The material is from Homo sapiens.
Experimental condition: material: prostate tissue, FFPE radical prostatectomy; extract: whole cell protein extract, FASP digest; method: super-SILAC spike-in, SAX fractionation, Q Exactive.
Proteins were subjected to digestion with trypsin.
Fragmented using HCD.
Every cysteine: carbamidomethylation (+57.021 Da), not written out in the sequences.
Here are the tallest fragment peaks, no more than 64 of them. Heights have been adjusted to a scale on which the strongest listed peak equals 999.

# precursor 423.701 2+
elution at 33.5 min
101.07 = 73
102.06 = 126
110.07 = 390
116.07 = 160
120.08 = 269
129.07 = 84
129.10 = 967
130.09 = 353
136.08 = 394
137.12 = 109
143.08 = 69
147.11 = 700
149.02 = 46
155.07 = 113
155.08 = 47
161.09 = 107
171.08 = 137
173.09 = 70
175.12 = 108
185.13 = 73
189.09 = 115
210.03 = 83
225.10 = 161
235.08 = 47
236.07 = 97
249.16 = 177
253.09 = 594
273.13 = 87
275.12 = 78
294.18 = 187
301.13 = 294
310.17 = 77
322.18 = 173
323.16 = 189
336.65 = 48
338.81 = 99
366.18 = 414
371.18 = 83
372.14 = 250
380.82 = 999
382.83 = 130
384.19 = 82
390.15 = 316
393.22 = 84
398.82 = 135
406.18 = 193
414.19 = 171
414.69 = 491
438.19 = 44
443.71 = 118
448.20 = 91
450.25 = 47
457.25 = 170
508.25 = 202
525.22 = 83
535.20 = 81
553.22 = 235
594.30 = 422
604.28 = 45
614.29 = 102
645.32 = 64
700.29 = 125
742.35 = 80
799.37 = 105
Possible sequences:
1. DHHYFK - almost certain
Molecular formula: C40H51N11O10
Monoisotopic mass: 845.3820 Da
Explained intensity: 59%
Protein: COP9 signalosome complex subunit 5 (COPS5, Q92905)
Residues: 48-53
Precursor neutral mass: 845.387 Da
Fragment ions:
101.07 = 73 = ?
102.06 = 126 = ?
110.07 = 390 = imm. H
116.07 = 160 = ?
120.08 = 269 = imm. F
129.07 = 84 = ?
129.10 = 967 = y1-H2O
130.09 = 353 = y1-NH3
136.08 = 394 = imm. Y
137.12 = 109 = ?
143.08 = 69 = ?
147.11 = 700 = y1
149.02 = 46 = ?
155.07 = 113 = ?
155.08 = 47 = ?
161.09 = 107 = ?
171.08 = 137 = ?
173.09 = 70 = ?
175.12 = 108 = ?
185.13 = 73 = ?
189.09 = 115 = ?
210.03 = 83 = ?
225.10 = 161 = a2
235.08 = 47 = b2-H2O
236.07 = 97 = ?
249.16 = 177 = ?
253.09 = 594 = b2
273.13 = 87 = int HY-CO
275.12 = 78 = int HH
294.18 = 187 = y2
301.13 = 294 = int HY
310.17 = 77 = ?
322.18 = 173 = ?
323.16 = 189 = ?
336.65 = 48 = ?
338.81 = 99 = ?
366.18 = 414 = y5++
371.18 = 83 = ?
372.14 = 250 = b3-H2O
380.82 = 999 = ?
382.83 = 130 = ?
384.19 = 82 = ?
390.15 = 316 = b3
393.22 = 84 = ?
398.82 = 135 = ?
406.18 = 193 = ?
414.19 = 171 = ?
414.69 = 491 = prec-H2O++
438.19 = 44 = int HHY
443.71 = 118 = ?
448.20 = 91 = int HYF
450.25 = 47 = ?
457.25 = 170 = y3
508.25 = 202 = ?
525.22 = 83 = a4
535.20 = 81 = b4-H2O
553.22 = 235 = b4
594.30 = 422 = y4
604.28 = 45 = ?
614.29 = 102 = ?
645.32 = 64 = ?
700.29 = 125 = b5
742.35 = 80 = ?
799.37 = 105 = ?